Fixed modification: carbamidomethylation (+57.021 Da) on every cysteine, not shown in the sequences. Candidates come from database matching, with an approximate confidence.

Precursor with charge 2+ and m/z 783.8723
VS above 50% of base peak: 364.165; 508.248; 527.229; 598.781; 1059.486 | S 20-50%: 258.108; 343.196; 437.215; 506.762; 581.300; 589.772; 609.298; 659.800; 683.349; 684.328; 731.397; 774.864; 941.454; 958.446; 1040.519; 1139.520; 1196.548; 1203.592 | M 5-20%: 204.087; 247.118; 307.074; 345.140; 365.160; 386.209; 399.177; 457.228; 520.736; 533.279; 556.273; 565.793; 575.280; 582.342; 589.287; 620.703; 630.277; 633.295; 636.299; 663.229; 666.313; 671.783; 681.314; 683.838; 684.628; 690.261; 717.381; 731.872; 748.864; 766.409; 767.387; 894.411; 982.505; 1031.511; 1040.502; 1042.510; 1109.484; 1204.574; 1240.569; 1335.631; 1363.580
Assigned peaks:
364.165,y3 +CGK
527.229,y4 +Y
958.446,y8
1059.486,y9 +T
1196.548,y10 +H
598.781,y10²⁺
683.838,y12²⁺ +GI
258.108,b3 +AEG
508.248,b5 +IH
609.298,b6 +T
666.313,b7 +G
941.454,b9 +QF
1040.519,b10 +V
1203.592,b11 +Y
589.772,y10-H2O²⁺
774.864,precursor-H2O²⁺
437.215,int(EGIH)
Candidates:
#1 AEGIHTGQFVYCGK, probability 0.99
Modified residues: only the fixed ones
Molecular formula: C69H103N19O21S
Calculated mass: 1565.7297 Da
Mass error: +0.2 ppm
Explained intensity: 49%
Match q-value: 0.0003
Observed mass: 1565.730 Da
Peptide ends: one end was not made by the enzyme
Order not shown by the fragments: A1-E2, Q8-F9, C12-K14

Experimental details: Source species: Homo sapiens. Sample details: strain: FreeStyle 293-F; material: cells; treatment: vehicle (DMSO); time: 10 min. Enzymatic digestion was performed using trypsin.